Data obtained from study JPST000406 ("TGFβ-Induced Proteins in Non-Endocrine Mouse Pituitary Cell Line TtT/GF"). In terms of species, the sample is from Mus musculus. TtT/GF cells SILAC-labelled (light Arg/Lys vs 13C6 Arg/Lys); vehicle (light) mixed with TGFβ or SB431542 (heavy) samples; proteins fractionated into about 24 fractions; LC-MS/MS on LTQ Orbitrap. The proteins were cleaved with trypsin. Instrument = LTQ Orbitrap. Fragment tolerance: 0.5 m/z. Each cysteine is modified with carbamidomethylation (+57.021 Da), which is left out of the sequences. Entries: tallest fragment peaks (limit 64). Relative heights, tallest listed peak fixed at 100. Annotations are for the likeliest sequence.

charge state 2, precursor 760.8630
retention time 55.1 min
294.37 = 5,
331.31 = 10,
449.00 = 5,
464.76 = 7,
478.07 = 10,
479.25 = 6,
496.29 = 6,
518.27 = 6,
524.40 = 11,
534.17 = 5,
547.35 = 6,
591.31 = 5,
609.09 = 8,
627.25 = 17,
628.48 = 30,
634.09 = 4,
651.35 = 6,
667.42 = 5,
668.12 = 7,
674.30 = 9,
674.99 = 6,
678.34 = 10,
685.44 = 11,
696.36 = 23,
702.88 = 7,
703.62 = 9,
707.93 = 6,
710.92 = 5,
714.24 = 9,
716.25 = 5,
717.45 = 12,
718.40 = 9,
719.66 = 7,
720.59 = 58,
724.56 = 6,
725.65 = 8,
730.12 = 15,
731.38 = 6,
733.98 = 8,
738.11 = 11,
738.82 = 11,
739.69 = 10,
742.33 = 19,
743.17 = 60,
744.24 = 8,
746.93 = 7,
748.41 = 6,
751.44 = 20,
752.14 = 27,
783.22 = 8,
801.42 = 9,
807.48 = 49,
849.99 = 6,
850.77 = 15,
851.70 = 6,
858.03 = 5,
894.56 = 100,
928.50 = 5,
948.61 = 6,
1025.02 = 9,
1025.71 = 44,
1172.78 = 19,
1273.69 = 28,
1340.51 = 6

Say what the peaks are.
294.37 = y2+ +LR(+6.02), 524.40 = y4+ +TE, 720.59 = y6+ +PV, 807.48 = y7+ +S, 894.56 = y8+ +S, 1025.71 = y9+ +M, 1172.78 = y10+ +F, 1273.69 = y11+ +T, 496.29 = b4+, 627.25 = b5+ +M, 714.24 = b6+ +S, 801.42 = b7+ +S, 1340.51 = b12+, 703.62 = y6-NH3+, 628.48 = y11-H2O++, 331.31 = b3-H2O+, 478.07 = b4-H2O+, 696.36 = b6-H2O+, 783.22 = b7-H2O+, 752.14 = p-H2O++

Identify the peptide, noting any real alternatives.
- CSTFMSSPVTELR(+6.02)	99%

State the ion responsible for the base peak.
Ion y8+ is the peak at m/z 894.56: the last 8 residues (SSPVTELR), charge 1+.